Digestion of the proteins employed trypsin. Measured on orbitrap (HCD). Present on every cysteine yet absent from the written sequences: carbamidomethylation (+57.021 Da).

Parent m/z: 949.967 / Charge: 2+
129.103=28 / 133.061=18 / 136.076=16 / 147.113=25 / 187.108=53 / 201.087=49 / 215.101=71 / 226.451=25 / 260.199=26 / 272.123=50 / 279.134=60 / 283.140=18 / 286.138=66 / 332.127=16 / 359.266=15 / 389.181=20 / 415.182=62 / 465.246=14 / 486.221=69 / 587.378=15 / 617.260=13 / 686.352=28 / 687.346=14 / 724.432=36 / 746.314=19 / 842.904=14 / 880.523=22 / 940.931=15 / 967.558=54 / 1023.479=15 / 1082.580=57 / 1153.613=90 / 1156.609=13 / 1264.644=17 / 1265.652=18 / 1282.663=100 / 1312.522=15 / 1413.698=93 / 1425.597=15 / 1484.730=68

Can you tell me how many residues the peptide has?
A total of 18 residues.

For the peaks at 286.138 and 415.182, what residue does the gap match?
The interval measures 129.044 and matches glutamate (E), residue mass 129.043.

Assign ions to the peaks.
147.113 [y1 +K], 260.199 [y2 +L], 359.266 [y3 +V], 587.378 [y5 +LD], 724.432 [y6 +H], 880.523 [y8 +GV], 967.558 [y9 +S], 1082.580 [y10 +D], 1153.613 [y11 +A], 1282.663 [y12 +E], 1413.698 [y13 +M], 1484.730 [y14 +A], 842.904 [y16++ +AE], 215.101 [b2 +DV], 286.138 [b3 +A], 415.182 [b4 +E], 486.221 [b5 +A], 617.260 [b6 +M], 746.314 [b7 +E], 1312.522 [b13], 129.103 [y1-H2O], 1264.644 [y12-H2O], 1265.652 [y12-NH3], 187.108 [a2], 201.087 [int AE], 272.123 [int AEA], 332.127 [int EAM], 465.246 [int VHLD]

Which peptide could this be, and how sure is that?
{"DVAEAMEADSGVHLDVLK": "fairly high"}

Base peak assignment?
The peak at m/z 1282.663 is y12: the last 12 residues (EADSGVHLDVLK), charge 1+.

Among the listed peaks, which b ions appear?
b2, b3, b4, b5, b6, b7 and b13.

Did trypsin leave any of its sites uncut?
None present.